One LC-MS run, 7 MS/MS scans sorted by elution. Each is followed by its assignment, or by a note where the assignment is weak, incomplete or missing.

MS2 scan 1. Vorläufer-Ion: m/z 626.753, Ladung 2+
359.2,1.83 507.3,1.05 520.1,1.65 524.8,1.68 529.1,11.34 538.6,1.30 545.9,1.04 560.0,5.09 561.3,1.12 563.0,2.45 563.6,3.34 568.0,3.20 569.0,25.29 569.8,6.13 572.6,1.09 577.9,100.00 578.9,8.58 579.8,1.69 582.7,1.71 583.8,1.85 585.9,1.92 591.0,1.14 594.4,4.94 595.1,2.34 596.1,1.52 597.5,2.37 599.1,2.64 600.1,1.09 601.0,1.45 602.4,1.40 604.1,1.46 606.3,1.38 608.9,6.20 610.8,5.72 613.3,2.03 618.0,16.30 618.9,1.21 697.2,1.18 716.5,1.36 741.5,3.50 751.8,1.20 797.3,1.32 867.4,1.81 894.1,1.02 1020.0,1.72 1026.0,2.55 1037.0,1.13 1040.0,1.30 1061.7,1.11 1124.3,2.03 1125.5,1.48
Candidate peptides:
  KSGS[+79.9663]ISSS[+79.9663]PSR (confidence 0.30)
  KS[+79.9663]GSISSS[+79.9663]PSR (confidence 0.25)
  KSGS[+79.9663]ISS[+79.9663]SPSR (confidence 0.05)
Same sequence; the site is what is uncertain.
Matched peaks, assuming the first:
359.2,1.83(n/a) 507.3,1.05(n/a) 520.1,1.65(n/a) 524.8,1.68(n/a) 529.1,11.34(n/a) 538.6,1.30(n/a) 545.9,1.04(n/a) 560.0,5.09(n/a) 561.3,1.12(n/a) 563.0,2.45(y10^2) 563.6,3.34(n/a) 568.0,3.20(n/a) 569.0,25.29(n/a) 569.8,6.13(n/a) 572.6,1.09(n/a) 577.9,100.00(precursor-H3PO4^2) 578.9,8.58(n/a) 579.8,1.69(n/a) 582.7,1.71(n/a) 583.8,1.85(n/a) 585.9,1.92(n/a) 591.0,1.14(n/a) 594.4,4.94(n/a) 595.1,2.34(y5-H2O) 596.1,1.52(n/a) 597.5,2.37(n/a) 599.1,2.64(n/a) 600.1,1.09(n/a) 601.0,1.45(n/a) 602.4,1.40(n/a) 604.1,1.46(n/a) 606.3,1.38(n/a) 608.9,6.20(n/a) 610.8,5.72(n/a) 613.3,2.03(y5) 618.0,16.30(precursor-H2O^2) 618.9,1.21(n/a) 697.2,1.18(n/a) 716.5,1.36(n/a) 741.5,3.50(n/a) 751.8,1.20(n/a) 797.3,1.32(n/a) 867.4,1.81(n/a) 894.1,1.02(n/a) 1020.0,1.72(n/a) 1026.0,2.55(n/a) 1037.0,1.13(n/a) 1040.0,1.30(n/a) 1061.7,1.11(n/a) 1124.3,2.03(y10) 1125.5,1.48(n/a)

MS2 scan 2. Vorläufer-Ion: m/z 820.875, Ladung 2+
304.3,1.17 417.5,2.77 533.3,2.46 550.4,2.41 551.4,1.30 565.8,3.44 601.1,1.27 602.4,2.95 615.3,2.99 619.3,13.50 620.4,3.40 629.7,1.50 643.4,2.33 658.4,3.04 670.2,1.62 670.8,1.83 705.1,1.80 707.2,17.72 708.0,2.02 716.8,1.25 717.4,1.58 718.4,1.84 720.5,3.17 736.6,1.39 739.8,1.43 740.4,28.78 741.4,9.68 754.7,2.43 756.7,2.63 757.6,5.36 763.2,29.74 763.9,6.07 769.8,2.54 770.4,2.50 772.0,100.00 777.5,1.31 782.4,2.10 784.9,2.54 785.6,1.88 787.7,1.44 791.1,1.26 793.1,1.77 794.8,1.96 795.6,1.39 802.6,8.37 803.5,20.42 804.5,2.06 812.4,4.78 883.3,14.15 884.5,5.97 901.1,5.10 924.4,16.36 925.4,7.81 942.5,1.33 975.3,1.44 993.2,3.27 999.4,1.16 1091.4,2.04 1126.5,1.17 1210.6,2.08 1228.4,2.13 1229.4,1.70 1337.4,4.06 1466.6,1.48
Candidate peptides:
  LNGQHS[+79.9663]PSPPEIER (confidence 0.98)
Formula: C66H106N21O26P | Protein match: Probable RNA-binding protein 46 (Rbm46, P86049) | Protein's organism: Mus musculus
Matched peaks:
304.3,1.17(n/a) 417.5,2.77(n/a) 533.3,2.46(b5-NH3) 550.4,2.41(b5) 551.4,1.30(n/a) 565.8,3.44(y10-H3PO4^2) 601.1,1.27(n/a) 602.4,2.95(n/a) 615.3,2.99(n/a) 619.3,13.50(b6-H3PO4) 620.4,3.40(n/a) 629.7,1.50(n/a) 643.4,2.33(y5) 658.4,3.04(y12-H3PO4^2) 670.2,1.62(n/a) 670.8,1.83(n/a) 705.1,1.80(n/a) 707.2,17.72(y12^2) 708.0,2.02(n/a) 716.8,1.25(n/a) 717.4,1.58(n/a) 718.4,1.84(n/a) 720.5,3.17(n/a) 736.6,1.39(n/a) 739.8,1.43(n/a) 740.4,28.78(y6) 741.4,9.68(y6 isotope) 754.7,2.43(n/a) 756.7,2.63(n/a) 757.6,5.36(n/a) 763.2,29.74(n/a) 763.9,6.07(n/a) 769.8,2.54(n/a) 770.4,2.50(n/a) 772.0,100.00(precursor-H3PO4^2) 777.5,1.31(n/a) 782.4,2.10(n/a) 784.9,2.54(n/a) 785.6,1.88(n/a) 787.7,1.44(n/a) 791.1,1.26(n/a) 793.1,1.77(n/a) 794.8,1.96(n/a) 795.6,1.39(n/a) 802.6,8.37(n/a) 803.5,20.42(b8-H3PO4) 804.5,2.06(b8-H3PO4 isotope) 812.4,4.78(n/a) 883.3,14.15(b8-H2O) 884.5,5.97(b8-H2O isotope) 901.1,5.10(b8) 924.4,16.36(y8) 925.4,7.81(y8 isotope) 942.5,1.33(n/a) 975.3,1.44(n/a) 993.2,3.27(n/a) 999.4,1.16(n/a) 1091.4,2.04(y9) 1126.5,1.17(b11-H3PO4) 1210.6,2.08(y10-H2O) 1228.4,2.13(y10) 1229.4,1.70(y10 isotope) 1337.4,4.06(b12) 1466.6,1.48(n/a)

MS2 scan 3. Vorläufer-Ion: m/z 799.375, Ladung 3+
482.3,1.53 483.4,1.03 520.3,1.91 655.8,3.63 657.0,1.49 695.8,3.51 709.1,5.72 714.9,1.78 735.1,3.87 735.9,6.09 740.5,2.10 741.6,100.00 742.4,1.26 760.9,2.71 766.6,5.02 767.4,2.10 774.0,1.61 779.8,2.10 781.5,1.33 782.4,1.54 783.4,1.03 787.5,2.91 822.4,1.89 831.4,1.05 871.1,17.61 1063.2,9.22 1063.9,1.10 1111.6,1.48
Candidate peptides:
  SSPPATDPGPVPSS[+79.9663]PSQEPPTKR (confidence 0.65)
  SSPPATDPGPVPS[+79.9663]SPSQEPPTKR (confidence 0.15)
Same sequence; the site is what is uncertain.
Matched peaks, assuming the first:
482.3,1.53(n/a) 483.4,1.03(n/a) 520.3,1.91(n/a) 655.8,3.63(n/a) 657.0,1.49(n/a) 695.8,3.51(y12^2) 709.1,5.72(n/a) 714.9,1.78(n/a) 735.1,3.87(n/a) 735.9,6.09(n/a) 740.5,2.10(n/a) 741.6,100.00(y21^3) 742.4,1.26(n/a) 760.9,2.71(n/a) 766.6,5.02(n/a) 767.4,2.10(n/a) 774.0,1.61(n/a) 779.8,2.10(n/a) 781.5,1.33(n/a) 782.4,1.54(n/a) 783.4,1.03(n/a) 787.5,2.91(n/a) 822.4,1.89(n/a) 831.4,1.05(n/a) 871.1,17.61(y16^2) 1063.2,9.22(y20^2) 1063.9,1.10(n/a) 1111.6,1.48(n/a)

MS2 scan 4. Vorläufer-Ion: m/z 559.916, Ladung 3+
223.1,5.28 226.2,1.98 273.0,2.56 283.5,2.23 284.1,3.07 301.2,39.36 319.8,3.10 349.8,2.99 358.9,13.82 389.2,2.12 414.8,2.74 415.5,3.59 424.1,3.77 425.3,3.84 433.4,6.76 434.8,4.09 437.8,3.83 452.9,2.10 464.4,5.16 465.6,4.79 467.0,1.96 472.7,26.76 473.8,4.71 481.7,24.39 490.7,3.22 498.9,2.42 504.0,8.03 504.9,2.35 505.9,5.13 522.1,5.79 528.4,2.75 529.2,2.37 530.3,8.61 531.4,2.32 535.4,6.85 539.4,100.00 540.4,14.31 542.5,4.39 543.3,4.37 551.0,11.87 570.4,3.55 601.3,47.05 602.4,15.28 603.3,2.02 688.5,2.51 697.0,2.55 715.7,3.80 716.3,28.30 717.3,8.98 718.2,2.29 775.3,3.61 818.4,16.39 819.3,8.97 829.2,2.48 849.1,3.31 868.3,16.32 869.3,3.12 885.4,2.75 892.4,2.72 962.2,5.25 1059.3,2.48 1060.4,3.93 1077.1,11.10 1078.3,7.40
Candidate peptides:
  SKSDSY[+79.9663]TLDPDTLR (confidence 0.75)
  SKSDS[+79.9663]YTLDPDTLR (confidence 0.10)
  S[+79.9663]KSDSYTLDPDTLR (confidence 0.10)
  SKS[+79.9663]DSYTLDPDTLR (confidence 0.05)
Same sequence; the site is what is uncertain.
Protein match: E3 ubiquitin-protein ligase MYCBP2 (Mycbp2, Q7TPH6) | Protein's organism: Mus musculus
Matched peaks, assuming the first:
223.1,5.28(n/a) 226.2,1.98(n/a) 273.0,2.56(n/a) 283.5,2.23(n/a) 284.1,3.07(n/a) 301.2,39.36(y5^2) 319.8,3.10(n/a) 349.8,2.99(n/a) 358.9,13.82(y6^2) 389.2,2.12(y3) 414.8,2.74(n/a) 415.5,3.59(n/a) 424.1,3.77(n/a) 425.3,3.84(n/a) 433.4,6.76(n/a) 434.8,4.09(n/a) 437.8,3.83(n/a) 452.9,2.10(n/a) 464.4,5.16(n/a) 465.6,4.79(n/a) 467.0,1.96(n/a) 472.7,26.76(b8-H2O^2) 473.8,4.71(n/a) 481.7,24.39(b8^2) 490.7,3.22(n/a) 498.9,2.42(n/a) 504.0,8.03(y4) 504.9,2.35(y4 isotope) 505.9,5.13(n/a) 522.1,5.79(n/a) 528.4,2.75(n/a) 529.2,2.37(n/a) 530.3,8.61(b9-H2O^2) 531.4,2.32(n/a) 535.4,6.85(n/a) 539.4,100.00(b9^2) 540.4,14.31(n/a) 542.5,4.39(n/a) 543.3,4.37(n/a) 551.0,11.87(n/a) 570.4,3.55(n/a) 601.3,47.05(y5) 602.4,15.28(y5 isotope) 603.3,2.02(n/a) 688.5,2.51(n/a) 697.0,2.55(n/a) 715.7,3.80(n/a) 716.3,28.30(y6) 717.3,8.98(y6 isotope) 718.2,2.29(n/a) 775.3,3.61(n/a) 818.4,16.39(n/a) 819.3,8.97(n/a) 829.2,2.48(y7) 849.1,3.31(b7) 868.3,16.32(n/a) 869.3,3.12(n/a) 885.4,2.75(n/a) 892.4,2.72(n/a) 962.2,5.25(b8) 1059.3,2.48(n/a) 1060.4,3.93(n/a) 1077.1,11.10(b9) 1078.3,7.40(b9 isotope)

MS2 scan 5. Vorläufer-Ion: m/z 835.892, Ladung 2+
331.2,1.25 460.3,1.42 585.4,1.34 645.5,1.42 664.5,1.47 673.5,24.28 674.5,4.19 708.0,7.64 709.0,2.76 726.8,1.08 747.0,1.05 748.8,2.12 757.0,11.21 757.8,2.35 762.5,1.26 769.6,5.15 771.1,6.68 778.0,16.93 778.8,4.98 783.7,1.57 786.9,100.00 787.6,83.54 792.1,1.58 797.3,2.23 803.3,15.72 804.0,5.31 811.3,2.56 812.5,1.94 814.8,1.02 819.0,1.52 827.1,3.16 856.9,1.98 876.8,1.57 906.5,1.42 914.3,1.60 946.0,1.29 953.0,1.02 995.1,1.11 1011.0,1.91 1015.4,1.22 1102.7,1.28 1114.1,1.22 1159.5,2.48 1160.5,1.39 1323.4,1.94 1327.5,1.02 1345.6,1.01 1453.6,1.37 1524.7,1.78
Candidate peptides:
  SAS[+79.9663]WGSADQLKEIAK (confidence 0.95)
Formula: C69H112N19O27P | Protein match: Glucocorticoid-induced transcript 1 protein (Glcci1, Q8K3I9) | Protein's organism: Mus musculus
Matched peaks:
331.2,1.25(n/a) 460.3,1.42(n/a) 585.4,1.34(n/a) 645.5,1.42(n/a) 664.5,1.47(n/a) 673.5,24.28(y12^2) 674.5,4.19(n/a) 708.0,7.64(y13-H3PO4^2) 709.0,2.76(n/a) 726.8,1.08(n/a) 747.0,1.05(n/a) 748.8,2.12(n/a) 757.0,11.21(y13^2) 757.8,2.35(n/a) 762.5,1.26(n/a) 769.6,5.15(n/a) 771.1,6.68(n/a) 778.0,16.93(n/a) 778.8,4.98(n/a) 783.7,1.57(n/a) 786.9,100.00(precursor-H3PO4^2) 787.6,83.54(n/a) 792.1,1.58(n/a) 797.3,2.23(n/a) 803.3,15.72(n/a) 804.0,5.31(n/a) 811.3,2.56(y7-H2O) 812.5,1.94(n/a) 814.8,1.02(n/a) 819.0,1.52(n/a) 827.1,3.16(precursor-H2O^2) 856.9,1.98(n/a) 876.8,1.57(n/a) 906.5,1.42(n/a) 914.3,1.60(n/a) 946.0,1.29(n/a) 953.0,1.02(n/a) 995.1,1.11(n/a) 1011.0,1.91(n/a) 1015.4,1.22(n/a) 1102.7,1.28(n/a) 1114.1,1.22(n/a) 1159.5,2.48(y11) 1160.5,1.39(y11 isotope) 1323.4,1.94(n/a) 1327.5,1.02(n/a) 1345.6,1.01(n/a) 1453.6,1.37(n/a) 1524.7,1.78(n/a)

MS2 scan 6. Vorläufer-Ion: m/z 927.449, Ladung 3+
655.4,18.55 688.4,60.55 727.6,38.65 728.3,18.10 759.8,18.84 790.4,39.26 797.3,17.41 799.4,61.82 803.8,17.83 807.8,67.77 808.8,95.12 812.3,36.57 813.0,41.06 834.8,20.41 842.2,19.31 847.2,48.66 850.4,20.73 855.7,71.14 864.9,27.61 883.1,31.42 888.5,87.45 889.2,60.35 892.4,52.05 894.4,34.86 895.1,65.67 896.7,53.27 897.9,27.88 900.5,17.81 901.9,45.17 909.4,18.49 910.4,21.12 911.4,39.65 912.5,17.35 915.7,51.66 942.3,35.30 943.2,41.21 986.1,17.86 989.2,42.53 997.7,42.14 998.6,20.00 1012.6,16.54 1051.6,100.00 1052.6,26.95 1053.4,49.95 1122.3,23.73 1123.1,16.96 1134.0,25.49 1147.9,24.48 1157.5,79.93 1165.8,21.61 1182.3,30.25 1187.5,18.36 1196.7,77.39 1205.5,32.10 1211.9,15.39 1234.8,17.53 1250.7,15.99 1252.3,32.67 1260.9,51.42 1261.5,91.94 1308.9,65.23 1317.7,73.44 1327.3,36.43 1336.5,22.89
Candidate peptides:
  LTRPESLVTC[+57.0215]PAQGSLQSS[+79.9663]PAMEIK (confidence 0.85)
  LTRPESLVTC[+57.0215]PAQGSLQS[+79.9663]SPAMEIK (confidence 0.15)
Same sequence; the site is what is uncertain.
Formula: C114H195N32O42PS2 | Protein match: Tcfl5 protein (Tcfl5, Q32NY8) | Protein's organism: Mus musculus
Matched peaks, assuming the first:
655.4,18.55(n/a) 688.4,60.55(y6) 727.6,38.65(b13^2) 728.3,18.10(n/a) 759.8,18.84(n/a) 790.4,39.26(n/a) 797.3,17.41(n/a) 799.4,61.82(b15^2) 803.8,17.83(n/a) 807.8,67.77(n/a) 808.8,95.12(n/a) 812.3,36.57(n/a) 813.0,41.06(n/a) 834.8,20.41(n/a) 842.2,19.31(n/a) 847.2,48.66(n/a) 850.4,20.73(n/a) 855.7,71.14(n/a) 864.9,27.61(n/a) 883.1,31.42(n/a) 888.5,87.45(n/a) 889.2,60.35(n/a) 892.4,52.05(y16^2) 894.4,34.86(n/a) 895.1,65.67(precursor-H3PO4^3) 896.7,53.27(b8) 897.9,27.88(b8 isotope) 900.5,17.81(n/a) 901.9,45.17(n/a) 909.4,18.49(n/a) 910.4,21.12(n/a) 911.4,39.65(n/a) 912.5,17.35(n/a) 915.7,51.66(n/a) 942.3,35.30(y8) 943.2,41.21(y17^2) 986.1,17.86(n/a) 989.2,42.53(n/a) 997.7,42.14(b9) 998.6,20.00(b9 isotope) 1012.6,16.54(n/a) 1051.6,100.00(n/a) 1052.6,26.95(n/a) 1053.4,49.95(n/a) 1122.3,23.73(b21-H2O^2) 1123.1,16.96(n/a) 1134.0,25.49(n/a) 1147.9,24.48(b22-H3PO4^2) 1157.5,79.93(n/a) 1165.8,21.61(n/a) 1182.3,30.25(n/a) 1187.5,18.36(n/a) 1196.7,77.39(b22^2) 1205.5,32.10(y22^2) 1211.9,15.39(n/a) 1234.8,17.53(y23-H3PO4^2) 1250.7,15.99(n/a) 1252.3,32.67(n/a) 1260.9,51.42(n/a) 1261.5,91.94(b23^2) 1308.9,65.23(n/a) 1317.7,73.44(b24^2) 1327.3,36.43(n/a) 1336.5,22.89(n/a)

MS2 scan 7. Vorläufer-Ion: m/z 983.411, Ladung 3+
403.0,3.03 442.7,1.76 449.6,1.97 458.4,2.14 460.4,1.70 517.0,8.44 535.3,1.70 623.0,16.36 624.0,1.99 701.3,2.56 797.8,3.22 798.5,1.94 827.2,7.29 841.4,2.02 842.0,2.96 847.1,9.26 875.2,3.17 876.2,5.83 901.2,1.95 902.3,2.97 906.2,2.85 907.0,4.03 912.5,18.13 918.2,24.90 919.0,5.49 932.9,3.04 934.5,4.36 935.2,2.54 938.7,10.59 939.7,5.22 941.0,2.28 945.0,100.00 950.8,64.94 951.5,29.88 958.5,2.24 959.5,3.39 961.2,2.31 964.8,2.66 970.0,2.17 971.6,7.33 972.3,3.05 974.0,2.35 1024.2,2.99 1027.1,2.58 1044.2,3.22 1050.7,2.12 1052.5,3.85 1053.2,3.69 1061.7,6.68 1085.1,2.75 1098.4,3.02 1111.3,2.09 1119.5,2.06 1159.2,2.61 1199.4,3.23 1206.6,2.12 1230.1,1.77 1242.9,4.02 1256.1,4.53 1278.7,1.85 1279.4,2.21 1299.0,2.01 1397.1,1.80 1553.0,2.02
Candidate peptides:
  TEARS[+79.9663]SDEENGPPSS[+79.9663]PDLDRIAASMR (confidence 0.45)
  TEARSS[+79.9663]DEENGPPSS[+79.9663]PDLDRIAASMR (confidence 0.25)
  T[+79.9663]EARSSDEENGPPSS[+79.9663]PDLDRIAASMR (confidence 0.10)
  TEARS[+79.9663]SDEENGPPS[+79.9663]SPDLDRIAASMR (confidence 0.10)
Same sequence; the site is what is uncertain.
Protein match: Proline-rich AKT1 substrate 1 (Akt1s1, Q9D1F4) | Protein's organism: Mus musculus
Matched peaks, assuming the first:
403.0,3.03(n/a) 442.7,1.76(n/a) 449.6,1.97(n/a) 458.4,2.14(n/a) 460.4,1.70(n/a) 517.0,8.44(y5-H2O or y9^2) 535.3,1.70(n/a) 623.0,16.36(y11^2) 624.0,1.99(n/a) 701.3,2.56(n/a) 797.8,3.22(y15-H3PO4^2) 798.5,1.94(n/a) 827.2,7.29(b7) 841.4,2.02(n/a) 842.0,2.96(n/a) 847.1,9.26(y15^2) 875.2,3.17(y16^2) 876.2,5.83(n/a) 901.2,1.95(n/a) 902.3,2.97(y8-NH3) 906.2,2.85(n/a) 907.0,4.03(n/a) 912.5,18.13(n/a) 918.2,24.90(n/a) 919.0,5.49(n/a) 932.9,3.04(n/a) 934.5,4.36(n/a) 935.2,2.54(n/a) 938.7,10.59(n/a) 939.7,5.22(n/a) 941.0,2.28(n/a) 945.0,100.00(n/a) 950.8,64.94(precursor-H3PO4^3) 951.5,29.88(n/a) 958.5,2.24(n/a) 959.5,3.39(n/a) 961.2,2.31(n/a) 964.8,2.66(n/a) 970.0,2.17(n/a) 971.6,7.33(n/a) 972.3,3.05(n/a) 974.0,2.35(n/a) 1024.2,2.99(n/a) 1027.1,2.58(n/a) 1044.2,3.22(n/a) 1050.7,2.12(n/a) 1052.5,3.85(n/a) 1053.2,3.69(n/a) 1061.7,6.68(n/a) 1085.1,2.75(b9) 1098.4,3.02(n/a) 1111.3,2.09(n/a) 1119.5,2.06(n/a) 1159.2,2.61(n/a) 1199.4,3.23(b10) 1206.6,2.12(n/a) 1230.1,1.77(n/a) 1242.9,4.02(b22^2) 1256.1,4.53(n/a) 1278.7,1.85(n/a) 1279.4,2.21(n/a) 1299.0,2.01(n/a) 1397.1,1.80(n/a) 1553.0,2.02(n/a)

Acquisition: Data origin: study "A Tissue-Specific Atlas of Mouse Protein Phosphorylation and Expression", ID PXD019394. Sample source (organism): Mus musculus. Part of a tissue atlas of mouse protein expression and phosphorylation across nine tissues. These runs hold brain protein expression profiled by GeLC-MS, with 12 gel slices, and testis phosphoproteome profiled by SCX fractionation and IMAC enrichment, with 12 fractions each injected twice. Conditions of this sample: run type: fraction series; material: testis; extract: phosphopeptides, SCX-IMAC enrichment; fraction: 8. Proteins were cut into peptides with trypsin. Measured on LTQ Orbitrap (CID). Fragment tolerance: 0.5 m/z.